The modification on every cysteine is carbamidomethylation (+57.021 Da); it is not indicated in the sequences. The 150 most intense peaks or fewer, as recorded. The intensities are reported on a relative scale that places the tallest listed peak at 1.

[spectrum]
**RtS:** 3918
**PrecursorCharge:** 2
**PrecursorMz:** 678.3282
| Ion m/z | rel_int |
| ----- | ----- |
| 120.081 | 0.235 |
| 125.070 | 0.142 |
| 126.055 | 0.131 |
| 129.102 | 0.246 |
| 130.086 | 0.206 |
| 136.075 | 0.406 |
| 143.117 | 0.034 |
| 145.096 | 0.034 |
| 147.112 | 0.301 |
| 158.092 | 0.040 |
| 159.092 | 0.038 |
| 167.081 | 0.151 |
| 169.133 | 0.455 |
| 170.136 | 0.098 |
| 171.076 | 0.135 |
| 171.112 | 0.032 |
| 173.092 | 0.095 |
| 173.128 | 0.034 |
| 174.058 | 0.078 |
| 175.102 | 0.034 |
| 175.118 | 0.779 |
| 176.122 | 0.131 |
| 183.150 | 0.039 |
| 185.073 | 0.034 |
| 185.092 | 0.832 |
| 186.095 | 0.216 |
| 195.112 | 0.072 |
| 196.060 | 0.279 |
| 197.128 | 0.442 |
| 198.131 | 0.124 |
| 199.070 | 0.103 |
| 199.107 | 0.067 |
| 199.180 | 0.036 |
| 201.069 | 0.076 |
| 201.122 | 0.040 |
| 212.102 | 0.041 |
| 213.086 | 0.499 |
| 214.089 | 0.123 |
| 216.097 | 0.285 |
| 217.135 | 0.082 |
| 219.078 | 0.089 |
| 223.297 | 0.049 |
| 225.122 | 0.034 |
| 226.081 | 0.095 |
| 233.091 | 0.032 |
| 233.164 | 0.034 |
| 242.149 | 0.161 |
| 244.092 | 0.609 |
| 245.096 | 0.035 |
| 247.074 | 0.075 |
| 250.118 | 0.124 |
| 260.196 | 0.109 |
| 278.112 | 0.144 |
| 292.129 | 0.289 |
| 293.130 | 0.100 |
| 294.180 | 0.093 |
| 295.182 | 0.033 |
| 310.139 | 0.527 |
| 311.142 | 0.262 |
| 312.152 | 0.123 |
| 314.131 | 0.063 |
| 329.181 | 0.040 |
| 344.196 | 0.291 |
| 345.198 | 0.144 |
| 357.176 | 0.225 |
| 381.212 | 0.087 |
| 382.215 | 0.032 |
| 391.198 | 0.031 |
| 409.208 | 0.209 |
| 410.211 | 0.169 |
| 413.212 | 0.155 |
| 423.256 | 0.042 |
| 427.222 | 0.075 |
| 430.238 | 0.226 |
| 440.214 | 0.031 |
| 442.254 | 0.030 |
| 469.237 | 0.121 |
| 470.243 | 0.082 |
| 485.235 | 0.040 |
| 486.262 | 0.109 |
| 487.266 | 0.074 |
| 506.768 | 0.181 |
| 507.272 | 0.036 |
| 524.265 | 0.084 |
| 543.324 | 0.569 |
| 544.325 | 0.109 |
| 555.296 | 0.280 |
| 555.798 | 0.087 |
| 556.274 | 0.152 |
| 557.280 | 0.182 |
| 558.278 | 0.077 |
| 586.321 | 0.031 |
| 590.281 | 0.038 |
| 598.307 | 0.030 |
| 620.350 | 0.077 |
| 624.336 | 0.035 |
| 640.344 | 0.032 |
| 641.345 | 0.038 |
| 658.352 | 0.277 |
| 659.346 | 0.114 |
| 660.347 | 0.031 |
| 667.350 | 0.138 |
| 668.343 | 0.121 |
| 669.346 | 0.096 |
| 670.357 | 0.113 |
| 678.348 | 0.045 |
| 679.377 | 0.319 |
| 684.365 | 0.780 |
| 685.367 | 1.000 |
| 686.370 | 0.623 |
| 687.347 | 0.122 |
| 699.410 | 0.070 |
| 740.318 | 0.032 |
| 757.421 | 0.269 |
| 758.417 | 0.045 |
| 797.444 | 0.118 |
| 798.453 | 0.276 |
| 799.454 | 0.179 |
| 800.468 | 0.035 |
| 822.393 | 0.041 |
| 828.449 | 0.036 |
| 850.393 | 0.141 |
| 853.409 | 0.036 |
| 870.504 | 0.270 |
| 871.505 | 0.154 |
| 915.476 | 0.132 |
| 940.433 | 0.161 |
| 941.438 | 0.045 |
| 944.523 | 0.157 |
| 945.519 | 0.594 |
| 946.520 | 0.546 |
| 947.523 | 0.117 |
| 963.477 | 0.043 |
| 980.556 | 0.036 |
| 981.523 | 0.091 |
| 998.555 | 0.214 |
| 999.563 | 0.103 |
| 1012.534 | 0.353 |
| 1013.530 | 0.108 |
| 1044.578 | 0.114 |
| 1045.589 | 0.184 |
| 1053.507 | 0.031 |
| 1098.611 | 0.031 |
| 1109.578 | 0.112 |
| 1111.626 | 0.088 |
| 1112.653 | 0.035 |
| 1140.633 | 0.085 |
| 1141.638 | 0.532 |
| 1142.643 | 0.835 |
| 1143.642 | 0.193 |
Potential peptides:
1. MDPPSELYYLK (confidence 0.90)
PTMs: none; Elemental formula: C63H94N12O19S; Cleavages seen: 9 of 10; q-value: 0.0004; Protein's organism: Mus musculus; Order not shown by the fragments: M1-D2
Peak identities:
147.112: y1
260.196: y2
423.256: y3
586.321: y4
699.410: y5
828.449: y6
915.476: y7
1012.534: y8
506.768: y8^2+
1109.578: y9
555.296: y9^2+
247.074: b2
129.102: y1-H2O
130.086: y1-NH3
219.078: a2
136.075: imm(Y)
507.272: y8^2+ isotope
555.798: y9^2+ isotope
1013.530: y8 isotope
Apparently also in the isolation window: NELQLVDLPTGR [z=2] - y1 175.118, b2 244.092, b3 357.176, y4 430.238, b4 485.235, y5 543.324, y6 658.352, y7 757.421, y8 870.504, y9 998.555

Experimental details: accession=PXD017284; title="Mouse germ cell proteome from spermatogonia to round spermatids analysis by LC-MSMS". This sample is of Mus musculus origin. Conditions of this sample: material: male germ cells; fraction: fraction 2. The proteins underwent trypsin digestion. The mass spectrometer used was Q Exactive HF, with HCD as the fragmentation method.